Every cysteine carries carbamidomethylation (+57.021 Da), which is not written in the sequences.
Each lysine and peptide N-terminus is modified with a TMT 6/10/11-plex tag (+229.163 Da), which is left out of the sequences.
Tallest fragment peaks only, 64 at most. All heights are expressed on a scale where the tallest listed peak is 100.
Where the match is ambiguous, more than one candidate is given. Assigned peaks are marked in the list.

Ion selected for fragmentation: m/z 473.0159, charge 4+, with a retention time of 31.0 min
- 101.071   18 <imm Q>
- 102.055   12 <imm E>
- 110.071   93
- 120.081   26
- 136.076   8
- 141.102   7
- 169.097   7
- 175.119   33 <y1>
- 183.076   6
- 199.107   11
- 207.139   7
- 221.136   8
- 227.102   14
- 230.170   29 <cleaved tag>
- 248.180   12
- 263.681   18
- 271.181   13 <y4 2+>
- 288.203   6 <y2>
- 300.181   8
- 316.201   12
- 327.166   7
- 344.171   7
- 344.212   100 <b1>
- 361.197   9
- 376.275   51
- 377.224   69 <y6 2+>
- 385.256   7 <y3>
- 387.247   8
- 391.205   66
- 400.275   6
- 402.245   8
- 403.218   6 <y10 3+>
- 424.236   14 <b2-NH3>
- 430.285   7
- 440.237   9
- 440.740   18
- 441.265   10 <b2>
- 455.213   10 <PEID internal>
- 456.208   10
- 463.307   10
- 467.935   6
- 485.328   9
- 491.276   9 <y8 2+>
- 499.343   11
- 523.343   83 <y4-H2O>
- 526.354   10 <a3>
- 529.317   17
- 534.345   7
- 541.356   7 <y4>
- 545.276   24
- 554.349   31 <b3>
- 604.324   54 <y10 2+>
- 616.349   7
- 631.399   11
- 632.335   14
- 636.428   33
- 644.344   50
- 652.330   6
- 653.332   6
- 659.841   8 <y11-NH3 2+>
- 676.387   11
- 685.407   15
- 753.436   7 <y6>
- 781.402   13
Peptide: NPLQPEIDPDRPIR - 99%
Modified residues: only the fixed ones; Elemental formula: C80[13C]4H138N23[15N]O25; Calculated monoisotopic mass: 1888.0370 Da; Error: -1.3 ppm; Explained intensity: 44%; Precursor neutral mass: 1888.034 Da; Residues the ladder does not order: P5-E6, I7-D8, P9-D10

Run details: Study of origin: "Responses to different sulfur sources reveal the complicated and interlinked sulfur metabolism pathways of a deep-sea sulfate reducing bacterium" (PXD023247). This one is from Oceanidesulfovibrio marinus. Sample details: run type: fraction series; strain: CS1; material: cells. The digest was prepared with trypsin. How were the spectra acquired? On Q Exactive Plus, using HCD.